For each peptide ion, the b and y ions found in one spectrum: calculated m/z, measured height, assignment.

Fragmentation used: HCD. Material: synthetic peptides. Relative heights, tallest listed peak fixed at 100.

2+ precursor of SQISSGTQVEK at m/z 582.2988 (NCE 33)
147.113;5% y1
216.098;100% b2
276.155;6% y2
329.182;8% b3
375.224;10% y3
416.214;2% b4
503.282;4% y4
560.267;5% b6
604.330;3% y5
661.352;11% y6
748.384;19% y7
835.416;56% y8
948.500;35% y9

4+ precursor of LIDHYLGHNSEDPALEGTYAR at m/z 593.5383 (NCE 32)
175.119;10% y1
227.175;3% b2
240.134;2% b4^2
246.156;9% y2
405.211;2% y7^2
409.219;12% y3
465.549;3% b12^3
475.248;1% b8^2
479.261;3% b4
510.267;8% y4
532.270;9% b9^2
567.289;53% y5
575.786;5% b10^2
621.295;1% b17^3
640.307;6% b11^2
642.325;4% b5
696.331;36% y6
697.820;100% b12^2
746.347;24% b13^2
755.409;4% b6
781.865;39% b14^2
809.415;13% y7
812.430;1% b7
838.407;4% b15^2
949.489;3% b8
1394.634;3% b12

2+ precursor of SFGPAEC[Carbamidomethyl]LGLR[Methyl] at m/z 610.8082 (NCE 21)
189.135;2% y1
235.108;8% b2
292.129;5% b3
359.240;5% y3
460.219;2% b5
465.247;36% y8^2
472.324;3% y4
493.758;100% y9^2
567.292;5% y10^2
589.262;4% b6
632.355;9% y5
761.397;6% y6
832.435;2% y7
862.376;2% b8
929.487;6% y8
986.509;16% y9

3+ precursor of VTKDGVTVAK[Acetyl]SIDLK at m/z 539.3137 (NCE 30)
147.113;13% y1
201.123;15% b2
260.197;32% y2
351.195;8% b7^2
373.226;10% y6^2
375.224;17% y3
400.729;4% b8^2
408.745;18% y7^2
444.245;5% b4
458.279;6% y8^2
488.308;13% y4
501.267;18% b5
508.803;1% y9^2
564.817;1% b11^2
575.340;67% y5
600.335;22% b6
621.359;5% b12^2
701.383;43% b7
708.409;11% y13^2
745.445;58% y6
758.933;14% y14^2
800.451;16% b8
816.483;100% y7
871.488;9% b9
915.551;18% y8
1016.599;2% y9
1287.715;1% y12

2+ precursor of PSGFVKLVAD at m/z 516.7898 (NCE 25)
134.045;24% y1
185.092;78% b2
205.082;85% y2
242.114;20% b3
304.150;8% y3
365.218;17% b7^2
389.182;35% b4
414.753;59% b8^2
450.271;54% b9^2
488.250;56% b5
545.329;44% y5
616.345;25% b6
644.398;49% y6
729.429;35% b7
791.466;11% y7
828.498;62% b8
848.488;98% y8
899.535;16% b9
935.520;100% y9

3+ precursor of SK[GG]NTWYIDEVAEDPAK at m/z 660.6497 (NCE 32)
147.113;15% y1
218.150;9% y2
315.203;100% y3
330.177;7% b2
365.193;2% y7^2
366.177;4% b5^2
430.230;22% y4
444.220;7% b3
545.268;6% b4
559.272;26% y5
630.309;90% y6
729.378;46% y7
731.347;33% b5
858.420;24% y8
894.410;44% b6
973.447;66% y9
1007.495;8% b7
1086.531;15% y10
1122.521;6% b8
1251.564;7% b9

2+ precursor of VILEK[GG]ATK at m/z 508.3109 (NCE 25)
147.113;4% y1
213.160;50% b2
248.160;4% y2
319.198;3% y3
326.244;6% b3
402.235;23% y6^2
455.286;2% b4
458.777;11% y7^2
561.336;9% y4
690.378;20% y5
697.424;1% b5
768.461;2% b6
803.462;100% y6
869.509;3% b7
916.546;7% y7

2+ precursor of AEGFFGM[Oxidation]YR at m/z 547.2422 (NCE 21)
175.119;3% y1
201.087;84% b2
258.108;30% b3
338.182;6% y2
345.157;10% y5^2
405.177;28% b4
418.692;7% y6^2
447.202;28% y7^2
485.218;4% y3
511.724;12% y8^2
542.239;70% y4
552.245;12% b5
689.308;100% y5
756.302;2% b7
836.376;14% y6
893.397;97% y7
1022.440;1% y8

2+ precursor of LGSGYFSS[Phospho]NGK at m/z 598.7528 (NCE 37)
147.113;51% y1
171.113;100% b2
204.134;35% y2
258.145;17% b3
318.177;63% y3
719.276;30% y6

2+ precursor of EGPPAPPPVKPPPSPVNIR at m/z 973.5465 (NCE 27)
175.119;4% y1
452.214;17% b5
549.267;9% b6
699.417;9% y13^2
747.943;100% y14^2
842.441;9% b9
879.505;4% y8
880.515;30% y17^2
909.025;22% y18^2
970.536;9% b10
976.557;70% y9
1300.774;4% y12
1397.826;13% y13
1494.879;26% y14